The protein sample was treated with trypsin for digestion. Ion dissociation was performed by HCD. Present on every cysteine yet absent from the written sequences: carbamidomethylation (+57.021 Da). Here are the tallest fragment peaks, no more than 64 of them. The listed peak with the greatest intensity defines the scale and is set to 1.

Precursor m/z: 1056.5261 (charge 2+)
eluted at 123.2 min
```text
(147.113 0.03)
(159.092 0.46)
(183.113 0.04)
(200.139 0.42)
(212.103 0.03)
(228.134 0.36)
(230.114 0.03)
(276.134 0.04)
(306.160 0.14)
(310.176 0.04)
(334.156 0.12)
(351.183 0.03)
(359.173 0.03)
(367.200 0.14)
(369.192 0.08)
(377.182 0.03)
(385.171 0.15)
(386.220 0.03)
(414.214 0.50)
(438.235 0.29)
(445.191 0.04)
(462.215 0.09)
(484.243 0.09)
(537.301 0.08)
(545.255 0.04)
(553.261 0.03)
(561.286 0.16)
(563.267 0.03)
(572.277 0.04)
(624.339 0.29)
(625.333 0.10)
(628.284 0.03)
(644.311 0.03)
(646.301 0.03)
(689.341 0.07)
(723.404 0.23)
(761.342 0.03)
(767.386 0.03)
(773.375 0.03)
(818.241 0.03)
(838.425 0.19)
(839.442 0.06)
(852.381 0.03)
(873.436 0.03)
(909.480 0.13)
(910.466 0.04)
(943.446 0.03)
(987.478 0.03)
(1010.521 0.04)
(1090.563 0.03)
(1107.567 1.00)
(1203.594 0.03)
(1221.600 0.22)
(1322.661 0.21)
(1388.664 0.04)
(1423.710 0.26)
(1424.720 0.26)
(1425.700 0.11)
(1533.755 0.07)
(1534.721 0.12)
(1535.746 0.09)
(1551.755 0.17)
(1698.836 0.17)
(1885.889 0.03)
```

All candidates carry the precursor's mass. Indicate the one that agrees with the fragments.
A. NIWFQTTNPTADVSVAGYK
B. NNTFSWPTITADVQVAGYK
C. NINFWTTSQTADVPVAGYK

Choice A, NIWFQTTNPTADVSVAGYK.

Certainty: 99%
Peak identities:
* 147.113 = y1
* 159.092 = W immonium
* 200.139 = a2
* 212.103 = internal NP
* 228.134 = b2
* 230.114 = internal QT
* 276.134 = internal FQ
* 306.160 = internal WF-CO
* 310.176 = y2
* 334.156 = internal WF
* 359.173 = internal FQT-H2O
* 367.200 = y3
* 377.182 = internal FQT
* 385.171 = internal PTAD
* 386.220 = a3
* 414.214 = b3
* 438.235 = y4
* 462.215 = internal WFQ
* 484.243 = internal PTADV
* 537.301 = y5
* 561.286 = b4
* 624.339 = y6
* 689.341 = b5
* 723.404 = y7
* 767.386 = y15-H2O^2
* 838.425 = y8
* 873.436 = b7-H2O
* 909.480 = y9
* 987.478 = b8-H2O
* 1010.521 = y10
* 1107.567 = y11
* 1203.594 = b10
* 1221.600 = y12
* 1322.661 = y13
* 1423.710 = y14
* 1424.720 = y14 13C
* 1533.755 = y15-H2O
* 1534.721 = y15-NH3
* 1551.755 = y15
* 1698.836 = y16